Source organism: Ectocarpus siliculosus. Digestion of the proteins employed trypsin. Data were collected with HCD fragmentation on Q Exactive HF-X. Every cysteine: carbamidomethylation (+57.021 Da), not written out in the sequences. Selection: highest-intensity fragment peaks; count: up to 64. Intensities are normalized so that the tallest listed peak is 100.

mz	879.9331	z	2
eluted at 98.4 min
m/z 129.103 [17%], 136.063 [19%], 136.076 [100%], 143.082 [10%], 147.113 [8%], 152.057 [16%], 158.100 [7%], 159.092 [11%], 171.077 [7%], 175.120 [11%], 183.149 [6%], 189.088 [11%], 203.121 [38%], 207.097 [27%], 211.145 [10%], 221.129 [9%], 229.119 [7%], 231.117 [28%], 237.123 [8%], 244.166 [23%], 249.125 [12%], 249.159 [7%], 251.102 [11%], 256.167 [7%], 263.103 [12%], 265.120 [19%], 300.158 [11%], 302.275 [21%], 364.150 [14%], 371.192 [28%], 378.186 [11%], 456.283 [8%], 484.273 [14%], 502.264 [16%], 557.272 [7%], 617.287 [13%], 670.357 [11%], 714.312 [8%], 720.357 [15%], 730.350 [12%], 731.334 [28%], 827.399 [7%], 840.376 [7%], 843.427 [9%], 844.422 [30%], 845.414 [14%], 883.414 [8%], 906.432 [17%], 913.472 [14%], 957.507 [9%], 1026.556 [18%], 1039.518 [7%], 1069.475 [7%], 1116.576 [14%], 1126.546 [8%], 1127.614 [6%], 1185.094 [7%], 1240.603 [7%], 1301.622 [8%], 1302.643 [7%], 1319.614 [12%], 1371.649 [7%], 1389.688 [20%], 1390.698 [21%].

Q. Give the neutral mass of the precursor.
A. 1757.852 Da, obtained as 2 × (m/z − 1.00728).

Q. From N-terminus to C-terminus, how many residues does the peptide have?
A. 15 residues in total.

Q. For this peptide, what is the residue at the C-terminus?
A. Serine, symbol S.

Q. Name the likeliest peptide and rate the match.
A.
  AALDLWKDITFDYTS (0.99)

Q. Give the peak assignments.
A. 136.08 -> Imm-Y, 143.08 -> b2, 159.09 -> Imm-W, 189.09 -> y2-H2O, 207.10 -> y2, 256.17 -> b3, 364.15 -> internal TFD, 371.19 -> b4, 456.28 -> a5, 484.27 -> b5, 670.36 -> b6, 827.40 -> b14 2+, 844.42 -> y14 2+, 913.47 -> b8, 1026.56 -> b9, 1127.61 -> b10, 1371.65 -> y11-NH3, 1389.69 -> b12, 1390.70 -> b12 M+1

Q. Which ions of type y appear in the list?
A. y2 and y14.

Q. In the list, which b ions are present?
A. b2, b3, b4, b5, b6, b8, b9, b10, b12 and b14.

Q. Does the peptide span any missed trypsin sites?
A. Cleavage was missed after K7, for a total of 1.